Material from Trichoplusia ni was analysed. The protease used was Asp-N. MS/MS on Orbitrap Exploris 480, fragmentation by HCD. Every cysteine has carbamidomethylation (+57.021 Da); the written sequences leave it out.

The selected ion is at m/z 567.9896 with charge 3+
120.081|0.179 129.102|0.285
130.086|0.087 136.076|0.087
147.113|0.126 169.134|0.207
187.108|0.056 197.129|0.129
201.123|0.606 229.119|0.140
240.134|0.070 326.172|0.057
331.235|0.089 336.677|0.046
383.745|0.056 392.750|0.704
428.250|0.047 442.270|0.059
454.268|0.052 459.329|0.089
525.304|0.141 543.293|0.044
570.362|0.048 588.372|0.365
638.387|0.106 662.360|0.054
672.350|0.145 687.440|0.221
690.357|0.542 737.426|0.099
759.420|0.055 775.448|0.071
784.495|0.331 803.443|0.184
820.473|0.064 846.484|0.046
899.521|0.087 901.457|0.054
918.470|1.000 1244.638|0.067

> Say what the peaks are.
* 147.11 = y1 +K
* 331.24 = y3 +AL
* 459.33 = y4 +K
* 588.37 = y5 +E
* 687.44 = y6 +V
* 784.50 = y7 +P
* 392.75 = y7++
* 899.52 = y8 +D
* 737.43 = y13++
* 229.12 = b2 +DL
* 690.36 = b6
* 803.44 = b7 +L
* 918.47 = b8 +D
* 129.10 = y1-H2O
* 130.09 = y1-NH3
* 570.36 = y5-H2O
* 383.75 = y7-H2O++
* 672.35 = b6-H2O
* 336.68 = b6-H2O++
* 201.12 = a2
* 662.36 = a6
* 775.45 = a7
* 169.13 = int PV-CO
* 197.13 = int PV
* 326.17 = int LDP
* 428.25 = int VEKA
* 442.27 = int EKAL
* 454.27 = int PVEK
* 525.30 = int PVEKA
* 638.39 = int PVEKAL
* 120.08 = imm. F

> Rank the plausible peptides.
DLFRGTLDPVEKALK, 0.99

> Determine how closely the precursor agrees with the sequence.
Calc. m/z 567.9893, error +0.5 ppm.